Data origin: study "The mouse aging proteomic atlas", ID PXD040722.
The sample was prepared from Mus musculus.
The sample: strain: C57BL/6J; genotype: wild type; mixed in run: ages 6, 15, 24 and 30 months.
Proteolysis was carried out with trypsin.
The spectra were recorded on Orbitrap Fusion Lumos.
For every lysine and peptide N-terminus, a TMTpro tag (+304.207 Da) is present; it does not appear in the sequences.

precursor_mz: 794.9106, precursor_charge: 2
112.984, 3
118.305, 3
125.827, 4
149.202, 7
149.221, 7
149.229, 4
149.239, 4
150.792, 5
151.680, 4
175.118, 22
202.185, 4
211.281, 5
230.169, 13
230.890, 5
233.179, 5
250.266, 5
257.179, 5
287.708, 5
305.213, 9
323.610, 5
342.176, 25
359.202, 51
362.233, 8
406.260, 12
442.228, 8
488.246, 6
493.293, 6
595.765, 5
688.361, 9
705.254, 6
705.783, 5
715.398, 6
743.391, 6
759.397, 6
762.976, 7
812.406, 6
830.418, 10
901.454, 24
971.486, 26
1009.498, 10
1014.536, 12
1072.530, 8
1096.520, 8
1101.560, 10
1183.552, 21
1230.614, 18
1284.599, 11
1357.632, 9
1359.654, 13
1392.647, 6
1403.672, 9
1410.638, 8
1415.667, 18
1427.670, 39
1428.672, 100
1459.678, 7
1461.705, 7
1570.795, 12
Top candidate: TSSYSALSEPSR (confidence 99%)
Mods: only the fixed ones
Formula: C61[13C]7H110N16[15N]2O25
Error: +0.1 ppm
Share of listed intensity explained: 40%
Protein match: Enoyl-[acyl-carrier-protein] reductase, mitochondrial (Mecr, Q9DCS3)
Location: 31-42
Taxon: Mus musculus
Neutral mass: 1587.807 Da
Residues whose order the peaks leave open: P10-S11
Interpreted peaks: 175.118: y(1)+ +R | 359.202: y(3)+ +PS | 488.246: y(4)+ +E | 688.361: y(6)+ +LS | 759.397: y(7)+ +A | 1009.498: y(9)+ +YS | 1096.520: y(10)+ +S | 1183.552: y(11)+ +S | 406.260: b(1)+ +T | 493.293: b(2)+ +S | 743.391: b(4)+ +SY | 830.418: b(5)+ +S | 901.454: b(6)+ +A | 1014.536: b(7)+ +L | 1101.560: b(8)+ +S | 1230.614: b(9)+ +E | 342.176: y(3)-NH3+ | 812.406: b(5)-H2O+ | 305.213: cleaved tag